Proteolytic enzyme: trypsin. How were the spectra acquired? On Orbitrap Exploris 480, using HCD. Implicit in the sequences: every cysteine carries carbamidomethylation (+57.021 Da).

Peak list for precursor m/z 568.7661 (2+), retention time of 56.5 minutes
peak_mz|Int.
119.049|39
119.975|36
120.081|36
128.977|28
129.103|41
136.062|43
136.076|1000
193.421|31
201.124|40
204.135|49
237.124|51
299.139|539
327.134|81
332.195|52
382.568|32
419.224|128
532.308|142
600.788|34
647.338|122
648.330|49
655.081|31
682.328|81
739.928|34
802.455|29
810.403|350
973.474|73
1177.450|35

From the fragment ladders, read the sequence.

Converting the precursor at m/z 568.7661 (2+) to neutral mass gives 1135.518 Da.

y series, C-terminal residue first, counted from water plus a proton (19.018):
y2 204.135: +185.117 = tentatively G + K, order unknown
y3 332.195: +128.060 = Q
y4 419.224: +87.029 = S
y5 532.308: +113.084 = L/I
y6 647.338: +115.030 = D
y7 810.403: +163.065 = Y
y8 973.474: +163.071 = Y
Last y ion to whole peptide (MH+): 163.05 = Y

From these steps alone: YYYDLSQ<gap 185.117>. I and L are not distinguished.

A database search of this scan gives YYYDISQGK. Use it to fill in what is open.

GK weighs 185.116, for the gap of 185.117.
Whole peptide: calculated 1135.519 Da, measured 1135.518.

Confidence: 0.99
Peak labels:
m/z 129.103: y1-H2O
m/z 136.076: imm. Y
m/z 201.124: internal IS
m/z 204.135: y2
m/z 299.139: a2
m/z 327.134: b2
m/z 332.195: y3
m/z 419.224: y4
m/z 532.308: y5
m/z 647.338: y6
m/z 810.403: y7
m/z 973.474: y8